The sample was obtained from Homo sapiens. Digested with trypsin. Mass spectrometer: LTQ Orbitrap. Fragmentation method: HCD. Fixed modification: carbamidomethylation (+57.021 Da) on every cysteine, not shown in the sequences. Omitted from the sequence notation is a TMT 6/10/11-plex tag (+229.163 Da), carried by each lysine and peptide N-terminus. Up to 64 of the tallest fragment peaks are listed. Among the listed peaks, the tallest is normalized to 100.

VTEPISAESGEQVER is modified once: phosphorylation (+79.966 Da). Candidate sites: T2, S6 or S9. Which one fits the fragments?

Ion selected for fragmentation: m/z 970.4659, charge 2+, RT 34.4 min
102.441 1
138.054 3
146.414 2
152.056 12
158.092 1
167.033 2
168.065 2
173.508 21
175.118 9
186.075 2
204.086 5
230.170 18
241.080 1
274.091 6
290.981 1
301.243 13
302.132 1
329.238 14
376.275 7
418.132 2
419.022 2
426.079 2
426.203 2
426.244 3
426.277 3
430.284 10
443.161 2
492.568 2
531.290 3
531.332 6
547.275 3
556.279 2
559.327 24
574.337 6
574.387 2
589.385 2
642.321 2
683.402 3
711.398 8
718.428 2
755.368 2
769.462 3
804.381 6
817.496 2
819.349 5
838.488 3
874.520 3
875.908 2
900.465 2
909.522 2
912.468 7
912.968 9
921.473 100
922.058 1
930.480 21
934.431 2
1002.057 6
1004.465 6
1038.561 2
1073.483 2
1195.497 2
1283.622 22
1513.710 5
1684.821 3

The site is S6, that is, VTEPIS[Phospho]AESGEQVER. For y7+ at 804.381 and y9+ at 1004.465, S6 gives a match and placement on S9 gives none. The assignment to S6 agrees with b2+ at 430.284, b3+ at 559.327 and b5+ at 769.462, while the assignment to T2 does not.

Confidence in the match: confident, 99%
Annotation: 175.118 y1+, 531.290 y4+, 804.381 y7+, 1004.465 y9+, 329.238 b1+, 430.284 b2+, 559.327 b3+, 769.462 b5+, 158.092 y1-NH3+, 642.321 y5-H2O+, 1073.483 y10-H3PO4+, 1283.622 y12-H3PO4+, 1513.710 y14-H3PO4+, 838.488 b6-H3PO4+, 909.522 b7-H3PO4+, 1038.561 b8-H3PO4+, 301.243 a1+, 531.332 a3+, 921.473 p-H3PO4++, 230.170 tag ion